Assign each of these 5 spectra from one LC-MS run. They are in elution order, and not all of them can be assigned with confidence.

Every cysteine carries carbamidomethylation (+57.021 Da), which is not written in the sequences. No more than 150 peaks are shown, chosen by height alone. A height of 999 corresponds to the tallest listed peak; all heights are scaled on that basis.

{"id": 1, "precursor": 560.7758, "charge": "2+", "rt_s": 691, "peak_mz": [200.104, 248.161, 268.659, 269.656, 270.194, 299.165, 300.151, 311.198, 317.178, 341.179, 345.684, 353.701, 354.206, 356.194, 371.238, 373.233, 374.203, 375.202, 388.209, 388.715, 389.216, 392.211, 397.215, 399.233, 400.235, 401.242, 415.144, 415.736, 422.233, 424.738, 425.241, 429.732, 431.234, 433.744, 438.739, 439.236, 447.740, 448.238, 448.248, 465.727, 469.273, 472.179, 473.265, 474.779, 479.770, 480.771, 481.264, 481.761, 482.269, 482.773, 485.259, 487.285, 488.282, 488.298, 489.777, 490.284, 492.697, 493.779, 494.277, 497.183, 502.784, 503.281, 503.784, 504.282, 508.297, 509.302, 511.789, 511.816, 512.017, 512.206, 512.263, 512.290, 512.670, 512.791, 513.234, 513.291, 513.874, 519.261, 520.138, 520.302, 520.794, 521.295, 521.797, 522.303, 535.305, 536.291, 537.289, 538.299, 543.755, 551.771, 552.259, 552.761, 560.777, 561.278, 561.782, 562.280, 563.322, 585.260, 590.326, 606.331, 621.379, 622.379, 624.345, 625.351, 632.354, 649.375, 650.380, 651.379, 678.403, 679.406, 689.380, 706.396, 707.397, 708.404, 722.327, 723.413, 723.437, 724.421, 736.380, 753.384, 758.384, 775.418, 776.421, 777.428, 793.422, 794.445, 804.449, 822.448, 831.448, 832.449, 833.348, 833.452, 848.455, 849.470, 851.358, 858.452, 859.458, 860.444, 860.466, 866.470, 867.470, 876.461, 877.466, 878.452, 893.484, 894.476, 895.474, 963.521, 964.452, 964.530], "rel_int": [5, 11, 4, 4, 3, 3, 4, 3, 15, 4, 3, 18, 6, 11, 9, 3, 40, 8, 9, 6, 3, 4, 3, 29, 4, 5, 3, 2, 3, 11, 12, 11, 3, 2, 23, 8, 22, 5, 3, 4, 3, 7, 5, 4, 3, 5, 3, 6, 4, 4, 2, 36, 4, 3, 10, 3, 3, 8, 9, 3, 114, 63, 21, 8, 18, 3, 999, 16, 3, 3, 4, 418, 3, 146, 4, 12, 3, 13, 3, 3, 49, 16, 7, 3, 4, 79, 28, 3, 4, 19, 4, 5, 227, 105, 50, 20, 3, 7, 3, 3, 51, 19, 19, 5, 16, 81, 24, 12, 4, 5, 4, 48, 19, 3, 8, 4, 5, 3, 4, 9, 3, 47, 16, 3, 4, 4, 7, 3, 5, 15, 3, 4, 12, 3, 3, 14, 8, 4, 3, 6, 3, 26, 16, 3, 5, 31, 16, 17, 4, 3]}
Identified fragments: 248.161 y2 | 270.194 b2 | 317.178 y3-H3PO4 | 353.701 b6^2+ | 354.206 b6^2+ isotope | 371.238 a3 | 374.203 y4-H3PO4 | 388.209 b7-H3PO4^2+ | 399.233 b3 | 400.235 b3 isotope | 438.739 b8-H3PO4^2+ | 439.236 b8-H3PO4^2+ isotope | 472.179 y4 | 487.285 y5-H3PO4 | 508.297 a4 | 509.302 a4 isotope | 511.789 p-H3PO4^2+ | 519.261 b4-NH3 | 536.291 b4 | 537.289 b4 isotope | 551.771 p-H2O^2+ | 552.259 p-NH3^2+ | 552.761 p-NH3^2+ isotope | 560.777 p^2+ | 561.278 p^2+ isotope | 561.782 p^2+ 2nd isotope | 562.280 p^2+ 3rd isotope | 585.260 y5 | 621.379 a5 | 622.379 a5 isotope | 624.345 y6-H3PO4 | 625.351 y6-H3PO4 isotope | 632.354 b5-NH3 | 649.375 b5 | 650.380 b5 isotope | 651.379 b5 2nd isotope | 678.403 a6 | 706.396 b6 | 707.397 b6 isotope | 708.404 b6 2nd isotope | 722.327 y6 | 753.384 y7-H3PO4 | 775.418 b7-H3PO4 | 776.421 b7-H3PO4 isotope | 777.428 b7-H3PO4 2nd isotope | 833.348 y7-H2O | 851.358 y7 | 866.470 y8-H3PO4 | 867.470 y8-H3PO4 isotope | 876.461 b8-H3PO4 | 877.466 b8-H3PO4 isotope | 964.452 y8
Peptide call: RIEHLGS[Phospho]TK, high
Protein: Tensin-2 (TNS2, Q63HR2) | Location: 96-104 | Precursor neutral mass: 1119.537 Da

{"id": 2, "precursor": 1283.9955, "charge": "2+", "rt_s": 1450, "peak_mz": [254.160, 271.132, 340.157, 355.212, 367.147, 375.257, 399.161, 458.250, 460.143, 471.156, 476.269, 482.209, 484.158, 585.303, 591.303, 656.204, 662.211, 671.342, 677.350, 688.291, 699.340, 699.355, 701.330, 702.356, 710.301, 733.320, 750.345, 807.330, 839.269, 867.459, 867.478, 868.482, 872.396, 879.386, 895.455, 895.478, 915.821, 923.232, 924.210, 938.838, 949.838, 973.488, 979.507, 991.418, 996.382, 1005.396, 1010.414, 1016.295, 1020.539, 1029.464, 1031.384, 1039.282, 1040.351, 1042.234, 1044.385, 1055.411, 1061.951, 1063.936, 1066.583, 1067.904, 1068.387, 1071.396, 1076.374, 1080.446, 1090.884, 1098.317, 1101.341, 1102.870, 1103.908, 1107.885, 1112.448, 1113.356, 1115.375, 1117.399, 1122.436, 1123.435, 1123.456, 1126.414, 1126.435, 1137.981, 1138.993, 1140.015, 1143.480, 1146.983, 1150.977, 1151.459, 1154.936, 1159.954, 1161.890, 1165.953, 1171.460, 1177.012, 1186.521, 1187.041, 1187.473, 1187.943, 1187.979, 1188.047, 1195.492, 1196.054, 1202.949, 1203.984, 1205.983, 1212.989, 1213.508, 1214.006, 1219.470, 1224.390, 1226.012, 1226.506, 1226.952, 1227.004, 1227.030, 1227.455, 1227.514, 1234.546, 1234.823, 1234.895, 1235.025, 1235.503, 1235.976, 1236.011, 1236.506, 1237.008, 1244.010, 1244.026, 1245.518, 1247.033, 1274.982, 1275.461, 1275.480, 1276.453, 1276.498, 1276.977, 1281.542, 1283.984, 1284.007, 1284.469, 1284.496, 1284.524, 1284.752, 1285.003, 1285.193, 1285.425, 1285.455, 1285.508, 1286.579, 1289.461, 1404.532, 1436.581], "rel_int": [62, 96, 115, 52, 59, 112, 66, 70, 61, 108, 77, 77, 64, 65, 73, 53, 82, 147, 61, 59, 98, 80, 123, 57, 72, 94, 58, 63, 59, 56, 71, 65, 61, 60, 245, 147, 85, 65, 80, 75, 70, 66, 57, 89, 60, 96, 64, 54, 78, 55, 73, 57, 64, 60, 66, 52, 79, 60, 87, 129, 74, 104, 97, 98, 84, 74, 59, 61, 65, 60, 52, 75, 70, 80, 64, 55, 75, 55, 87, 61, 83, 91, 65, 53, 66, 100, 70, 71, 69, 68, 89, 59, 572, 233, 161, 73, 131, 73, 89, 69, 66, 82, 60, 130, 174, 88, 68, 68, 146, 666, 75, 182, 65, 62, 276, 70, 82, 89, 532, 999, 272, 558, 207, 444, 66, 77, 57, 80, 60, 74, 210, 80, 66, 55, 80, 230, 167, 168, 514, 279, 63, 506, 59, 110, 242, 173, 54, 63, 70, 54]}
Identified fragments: 254.160 b2 | 355.212 b3 | 476.269 y4 | 585.303 b5 | 671.342 a6 | 699.340 b6 | 733.320 y6-NH3 | 750.345 y6 | 867.459 a8 | 879.386 y7 | 895.455 b8 | 1123.456 y9 | 1235.025 p-H3PO4^2+ | 1274.982 p-H2O^2+ | 1275.480 p-NH3^2+ | 1284.007 p^2+
Peptide call: RPTETNPVT[Phospho]SNS[Phospho]DEECNETVK, very low; RPTETNPVTS[Phospho]NS[Phospho]DEECNETVK, very low; RPTETNPVT[Phospho]S[Phospho]NSDEECNETVK, very low
Localization is not certain.
Protein: Transcriptional regulator ATRX (ATRX, P46100) | Location: 666-686 | Precursor neutral mass: 2565.976 Da

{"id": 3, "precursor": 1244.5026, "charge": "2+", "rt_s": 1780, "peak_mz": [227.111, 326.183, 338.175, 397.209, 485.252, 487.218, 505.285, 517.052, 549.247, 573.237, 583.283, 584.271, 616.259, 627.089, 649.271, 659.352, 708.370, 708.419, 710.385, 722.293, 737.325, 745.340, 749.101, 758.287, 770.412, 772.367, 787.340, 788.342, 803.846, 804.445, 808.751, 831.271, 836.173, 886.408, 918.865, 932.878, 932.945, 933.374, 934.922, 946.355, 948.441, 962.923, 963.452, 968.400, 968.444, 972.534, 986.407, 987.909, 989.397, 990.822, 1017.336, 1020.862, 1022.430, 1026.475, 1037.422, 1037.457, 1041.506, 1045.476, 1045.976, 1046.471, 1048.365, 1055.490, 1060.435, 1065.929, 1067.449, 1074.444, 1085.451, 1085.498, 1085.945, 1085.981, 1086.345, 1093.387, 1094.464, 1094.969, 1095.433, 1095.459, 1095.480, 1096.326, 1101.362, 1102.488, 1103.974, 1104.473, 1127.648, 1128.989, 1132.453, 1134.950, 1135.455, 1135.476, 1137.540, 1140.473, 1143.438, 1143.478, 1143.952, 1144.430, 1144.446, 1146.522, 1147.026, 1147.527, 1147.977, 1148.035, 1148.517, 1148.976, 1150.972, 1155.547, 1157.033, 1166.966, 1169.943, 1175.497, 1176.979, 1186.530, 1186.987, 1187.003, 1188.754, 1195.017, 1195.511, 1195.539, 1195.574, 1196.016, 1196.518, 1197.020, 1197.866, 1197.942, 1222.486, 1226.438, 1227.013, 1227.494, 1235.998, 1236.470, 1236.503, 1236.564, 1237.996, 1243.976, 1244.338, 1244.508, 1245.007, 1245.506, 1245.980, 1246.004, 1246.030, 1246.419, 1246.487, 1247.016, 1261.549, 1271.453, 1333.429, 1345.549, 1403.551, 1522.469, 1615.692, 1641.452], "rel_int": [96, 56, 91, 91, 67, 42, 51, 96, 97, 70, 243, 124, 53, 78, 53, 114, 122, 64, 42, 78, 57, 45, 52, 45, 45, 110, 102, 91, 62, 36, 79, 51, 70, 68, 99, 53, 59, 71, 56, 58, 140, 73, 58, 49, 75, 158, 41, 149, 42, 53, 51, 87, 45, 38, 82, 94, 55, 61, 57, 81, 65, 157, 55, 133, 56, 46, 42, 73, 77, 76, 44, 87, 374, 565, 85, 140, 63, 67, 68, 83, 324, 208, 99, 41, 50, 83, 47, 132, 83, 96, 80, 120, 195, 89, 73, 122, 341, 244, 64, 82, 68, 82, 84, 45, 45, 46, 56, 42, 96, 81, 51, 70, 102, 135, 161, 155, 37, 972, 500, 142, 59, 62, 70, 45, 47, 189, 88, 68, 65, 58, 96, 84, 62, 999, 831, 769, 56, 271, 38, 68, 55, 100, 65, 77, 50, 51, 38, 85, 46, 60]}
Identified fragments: 227.111 y2 | 326.183 y3 | 397.209 b4 | 583.283 y6 | 758.287 b14-NH3^2+ | 804.445 b8 | 932.878 b18-H3PO4^2+ | 933.374 b18-H3PO4^2+ isotope | 972.534 b10 | 1037.422 y19-H2O^2+ | 1067.449 y10-H2O | 1085.451 y10 | 1085.945 y20-H2O^2+ | 1094.464 y21-H3PO4^2+ | 1094.969 y21-H3PO4^2+ isotope | 1095.480 y21-H3PO4^2+ 2nd isotope | 1134.950 y21-NH3^2+ | 1135.455 y21-NH3^2+ isotope | 1143.478 y21^2+ | 1166.966 b22^2+ | 1195.539 p-H3PO4^2+ | 1235.998 p-NH3^2+ | 1236.503 p-NH3^2+ isotope | 1236.564 b12 | 1244.508 p^2+ | 1245.007 p^2+ isotope | 1245.506 p^2+ 2nd isotope | 1246.004 p^2+ 3rd isotope | 1403.551 b13
Peptide call: TTPPPGRPPAPS[Phospho]S[Phospho]EEEDGEAVAH, high
Protein: Protein LRATD2 (LRATD2, Q96KN1) | Location: 288-310 | Precursor neutral mass: 2486.991 Da

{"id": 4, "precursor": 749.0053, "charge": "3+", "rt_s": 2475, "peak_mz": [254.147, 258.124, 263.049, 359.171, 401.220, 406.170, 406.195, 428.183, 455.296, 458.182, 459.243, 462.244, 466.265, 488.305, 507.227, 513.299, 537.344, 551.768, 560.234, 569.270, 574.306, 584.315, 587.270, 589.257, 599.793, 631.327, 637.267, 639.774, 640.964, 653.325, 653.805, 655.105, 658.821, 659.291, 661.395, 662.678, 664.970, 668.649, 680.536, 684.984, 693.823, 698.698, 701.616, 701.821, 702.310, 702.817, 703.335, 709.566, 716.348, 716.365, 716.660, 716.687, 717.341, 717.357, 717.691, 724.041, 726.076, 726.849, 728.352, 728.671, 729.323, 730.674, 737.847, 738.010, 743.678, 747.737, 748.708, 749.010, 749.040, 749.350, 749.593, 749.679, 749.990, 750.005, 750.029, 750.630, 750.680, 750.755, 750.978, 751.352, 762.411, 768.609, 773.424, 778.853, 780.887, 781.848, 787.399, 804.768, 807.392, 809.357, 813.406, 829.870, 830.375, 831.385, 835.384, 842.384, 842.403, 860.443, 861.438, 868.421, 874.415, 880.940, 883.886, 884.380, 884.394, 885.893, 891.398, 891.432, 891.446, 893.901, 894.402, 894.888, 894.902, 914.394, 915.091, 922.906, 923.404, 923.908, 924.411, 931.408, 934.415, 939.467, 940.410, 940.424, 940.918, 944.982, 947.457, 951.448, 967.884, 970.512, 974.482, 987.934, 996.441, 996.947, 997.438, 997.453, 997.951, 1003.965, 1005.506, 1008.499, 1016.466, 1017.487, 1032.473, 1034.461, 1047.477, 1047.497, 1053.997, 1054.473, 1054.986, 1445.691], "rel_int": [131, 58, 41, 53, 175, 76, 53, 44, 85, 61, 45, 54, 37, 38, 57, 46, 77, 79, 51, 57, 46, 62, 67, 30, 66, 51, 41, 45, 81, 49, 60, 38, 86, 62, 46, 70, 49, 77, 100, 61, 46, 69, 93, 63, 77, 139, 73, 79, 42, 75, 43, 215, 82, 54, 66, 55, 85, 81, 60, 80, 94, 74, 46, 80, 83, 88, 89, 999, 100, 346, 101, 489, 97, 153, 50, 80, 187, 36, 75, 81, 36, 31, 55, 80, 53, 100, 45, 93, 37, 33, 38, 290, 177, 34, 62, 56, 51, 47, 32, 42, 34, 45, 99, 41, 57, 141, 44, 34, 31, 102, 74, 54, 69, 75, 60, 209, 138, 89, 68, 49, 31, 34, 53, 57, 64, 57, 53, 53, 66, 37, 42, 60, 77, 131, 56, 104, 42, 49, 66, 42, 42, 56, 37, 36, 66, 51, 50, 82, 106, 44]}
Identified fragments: 254.147 b3 | 401.220 b4 | 569.270 b6-H2O | 587.270 b6 | 653.325 y13-H3PO4^2+ | 653.805 y12^2+ | 702.310 y13^2+ | 716.348 p-H3PO4^3+ | 729.323 y14-NH3^2+ | 737.847 y14^2+ | 749.010 p^3+ | 749.350 p^3+ isotope | 749.679 p^3+ 2nd isotope | 780.887 y16-H3PO4^2+ | 809.357 y7-H2O | 829.870 y16^2+ | 830.375 y16^2+ isotope | 842.403 b9 | 885.893 y17-NH3^2+ | 914.394 y18-NH3^2+ | 922.906 y18^2+ | 923.404 y18^2+ isotope | 923.908 y18^2+ 2nd isotope | 924.411 y18^2+ 3rd isotope | 939.467 b10 | 947.457 y19-H3PO4^2+ | 974.482 y10-H3PO4 | 987.934 y19-NH3^2+ | 996.441 y19^2+ | 996.947 y19^2+ isotope | 997.453 y19^2+ 2nd isotope | 997.951 y19^2+ 3rd isotope | 1054.473 y10-H2O
Peptide call: GPVFGEPSAPPHTSGVS[Phospho]LGESR, low; GPVFGEPSAPPHTS[Phospho]GVSLGESR, very low; GPVFGEPSAPPHT[Phospho]SGVSLGESR, very low
Localization is not certain.
Protein: Single Ig IL-1-related receptor (SIGIRR, Q6IA17) | Location: 360-381 | Precursor neutral mass: 2243.994 Da

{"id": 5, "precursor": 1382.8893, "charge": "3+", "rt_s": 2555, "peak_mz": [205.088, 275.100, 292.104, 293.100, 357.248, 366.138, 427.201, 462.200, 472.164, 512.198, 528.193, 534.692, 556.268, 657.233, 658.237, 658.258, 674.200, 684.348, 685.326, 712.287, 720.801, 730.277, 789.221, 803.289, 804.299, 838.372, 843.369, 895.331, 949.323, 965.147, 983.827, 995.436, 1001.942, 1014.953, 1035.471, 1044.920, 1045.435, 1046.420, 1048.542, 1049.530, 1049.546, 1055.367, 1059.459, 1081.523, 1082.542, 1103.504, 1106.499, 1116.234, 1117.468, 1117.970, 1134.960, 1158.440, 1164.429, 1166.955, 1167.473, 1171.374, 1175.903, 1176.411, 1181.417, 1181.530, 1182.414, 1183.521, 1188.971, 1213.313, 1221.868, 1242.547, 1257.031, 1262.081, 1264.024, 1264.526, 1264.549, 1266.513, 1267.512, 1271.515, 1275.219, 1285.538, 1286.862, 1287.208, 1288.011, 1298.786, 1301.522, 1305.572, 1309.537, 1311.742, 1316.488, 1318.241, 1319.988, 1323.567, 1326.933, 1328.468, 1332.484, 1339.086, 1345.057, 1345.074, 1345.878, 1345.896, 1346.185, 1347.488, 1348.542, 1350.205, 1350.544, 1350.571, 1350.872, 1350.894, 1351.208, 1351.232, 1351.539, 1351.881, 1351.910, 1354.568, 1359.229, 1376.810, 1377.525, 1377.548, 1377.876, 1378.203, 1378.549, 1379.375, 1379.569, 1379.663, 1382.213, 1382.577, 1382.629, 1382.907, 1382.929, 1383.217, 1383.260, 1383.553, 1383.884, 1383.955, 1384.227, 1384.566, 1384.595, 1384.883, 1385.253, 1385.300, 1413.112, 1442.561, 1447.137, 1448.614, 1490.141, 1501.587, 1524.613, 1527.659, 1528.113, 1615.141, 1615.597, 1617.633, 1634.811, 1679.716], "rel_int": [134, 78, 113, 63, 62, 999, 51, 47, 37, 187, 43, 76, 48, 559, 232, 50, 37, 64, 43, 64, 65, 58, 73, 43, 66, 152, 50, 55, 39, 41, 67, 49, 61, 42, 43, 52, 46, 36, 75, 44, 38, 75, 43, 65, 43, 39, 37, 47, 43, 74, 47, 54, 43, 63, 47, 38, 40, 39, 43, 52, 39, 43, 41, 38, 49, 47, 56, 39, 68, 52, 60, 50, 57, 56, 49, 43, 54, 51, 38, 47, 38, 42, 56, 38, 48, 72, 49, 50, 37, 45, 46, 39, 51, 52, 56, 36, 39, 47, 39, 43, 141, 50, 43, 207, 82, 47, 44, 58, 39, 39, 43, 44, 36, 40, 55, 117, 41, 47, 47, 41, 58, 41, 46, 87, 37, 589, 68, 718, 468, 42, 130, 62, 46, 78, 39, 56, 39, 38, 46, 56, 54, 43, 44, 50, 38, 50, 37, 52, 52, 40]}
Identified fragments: 357.248 y3 | 674.200 b5 | 720.801 y12-H2O^2+ | 789.221 b6 | 1044.920 y18^2+ | 1045.435 b9-H3PO4 | 1117.468 b20-H3PO4^2+ | 1117.970 b20-H3PO4^2+ isotope | 1242.547 y10 | 1266.513 y22^2+ | 1288.011 b22^2+ | 1350.205 p-H3PO4^3+ | 1350.544 p-H3PO4^3+ isotope | 1350.872 p-H3PO4^3+ 2nd isotope | 1351.208 p-H3PO4^3+ 3rd isotope | 1354.568 y11-NH3 | 1379.569 y24-H2O^2+ | 1501.587 b26-NH3^2+ | 1615.141 b28-H2O^2+ | 1615.597 b13 | 1679.716 y29^2+
Peptide call: YVES[Phospho]DDEKPLDDETVNEDASNENSENDITM[Oxidation]QS[Phospho]LPK, very low; YVES[Phospho]DDEKPLDDETVNEDASNENS[Phospho]ENDITM[Oxidation]QSLPK, very low; YVES[Phospho]DDEKPLDDETVNEDASNENSENDIT[Phospho]M[Oxidation]QSLPK, very low; YVESDDEKPLDDETVNEDASNENS[Phospho]ENDITM[Oxidation]QS[Phospho]LPK, very low
Localization is not certain.
Precursor neutral mass: 4145.646 Da

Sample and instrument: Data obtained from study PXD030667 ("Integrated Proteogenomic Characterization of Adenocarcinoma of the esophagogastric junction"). The analysed material came from Homo sapiens. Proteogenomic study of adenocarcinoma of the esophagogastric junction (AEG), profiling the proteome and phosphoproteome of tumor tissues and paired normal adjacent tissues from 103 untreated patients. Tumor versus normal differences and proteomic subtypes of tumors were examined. The sample was digested using trypsin. Recorded on autoflex.